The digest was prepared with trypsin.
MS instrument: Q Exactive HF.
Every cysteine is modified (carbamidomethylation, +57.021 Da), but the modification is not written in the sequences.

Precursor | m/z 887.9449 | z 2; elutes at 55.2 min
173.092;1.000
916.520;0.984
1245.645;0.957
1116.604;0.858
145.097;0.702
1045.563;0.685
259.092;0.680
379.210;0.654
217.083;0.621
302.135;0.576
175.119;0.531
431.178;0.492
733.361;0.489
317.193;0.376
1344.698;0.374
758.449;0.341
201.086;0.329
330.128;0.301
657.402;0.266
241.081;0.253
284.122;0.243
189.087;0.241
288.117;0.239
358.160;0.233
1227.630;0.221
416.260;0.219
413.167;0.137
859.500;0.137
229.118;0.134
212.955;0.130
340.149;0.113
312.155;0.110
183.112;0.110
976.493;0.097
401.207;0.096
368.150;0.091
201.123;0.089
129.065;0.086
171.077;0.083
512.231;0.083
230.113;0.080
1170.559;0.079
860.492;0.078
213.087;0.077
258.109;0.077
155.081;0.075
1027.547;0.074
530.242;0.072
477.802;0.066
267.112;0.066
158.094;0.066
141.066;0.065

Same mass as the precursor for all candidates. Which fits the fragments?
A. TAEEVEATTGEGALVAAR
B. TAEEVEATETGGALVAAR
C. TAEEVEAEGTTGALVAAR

Option C: TAEEVEAEGTTGALVAAR.

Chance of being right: 0.99
Annotation:
y1: 175.12
y3: 317.19
y4: 416.26
y7: 657.40
y8: 758.45
y9: 859.50
y10: 916.52
y11: 1045.56
y12: 1116.60
y13: 1245.65
y14: 1344.70
b2: 173.09
b3: 302.14
b4: 431.18
b5: 530.24
y1-17: 158.09
y11-18: 1027.55
y13-18: 1227.63
b2-18: 155.08
b3-18: 284.12
b4-18: 413.17
b5-18: 512.23
a2: 145.10
int(GA): 129.07
int(AE): 201.09
int(EV-28): 201.12
int(EV): 229.12
int(TGA): 230.11
int(EE-18): 241.08
int(AEG): 258.11
int(EE): 259.09
int(EGT): 288.12
int(AEE): 330.13
int(EEV-18): 340.15
int(EEV): 358.16